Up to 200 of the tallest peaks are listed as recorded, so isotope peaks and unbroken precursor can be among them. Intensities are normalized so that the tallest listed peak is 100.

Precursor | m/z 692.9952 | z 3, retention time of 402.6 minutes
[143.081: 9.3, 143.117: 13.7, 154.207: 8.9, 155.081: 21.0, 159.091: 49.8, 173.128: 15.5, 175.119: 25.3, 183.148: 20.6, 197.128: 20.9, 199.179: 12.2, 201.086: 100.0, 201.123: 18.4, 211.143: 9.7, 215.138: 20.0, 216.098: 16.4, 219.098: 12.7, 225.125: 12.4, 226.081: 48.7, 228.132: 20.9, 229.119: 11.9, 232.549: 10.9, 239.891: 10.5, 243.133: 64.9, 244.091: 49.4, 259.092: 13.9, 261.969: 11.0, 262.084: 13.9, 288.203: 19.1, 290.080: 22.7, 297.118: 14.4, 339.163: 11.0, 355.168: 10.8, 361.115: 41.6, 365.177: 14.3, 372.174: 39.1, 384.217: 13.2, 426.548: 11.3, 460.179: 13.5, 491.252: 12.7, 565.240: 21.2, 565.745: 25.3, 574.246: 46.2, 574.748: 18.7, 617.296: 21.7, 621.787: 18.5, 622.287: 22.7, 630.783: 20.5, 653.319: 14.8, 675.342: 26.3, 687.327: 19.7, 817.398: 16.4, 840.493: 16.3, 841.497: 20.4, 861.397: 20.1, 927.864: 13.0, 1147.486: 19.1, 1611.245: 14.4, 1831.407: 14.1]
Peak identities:
y2	219.098
y7	817.398
b2	290.080
b3	361.115
b4	460.179
b10	1147.486
b10++	574.246
b11++	630.783
b12++	687.327
y2-H2O	201.086
b10-H2O++	565.240
b10-NH3++	565.745
b11-H2O++	621.787
b11-NH3++	622.287
a2	262.084
int. LEE	372.174
b10++ iso1	574.748
Putative peptide: C(+57.02)EAVKDELDSILEELNEA, 90%
PTMs: carbamidomethylation on C1
Precursor error: +3.3 ppm
Share of listed intensity explained: 38%
Observed mass: 2075.964 Da
Stretches of unproven order: C1-E2, K5-S10, E13-N16, E17-A18

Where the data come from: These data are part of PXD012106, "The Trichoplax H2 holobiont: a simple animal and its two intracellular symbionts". Sampled organism(s): Trichoplax sp. H2. The sample: material: whole animals. The digestion used trypsin. Which instrument and fragmentation? Q Exactive and HCD.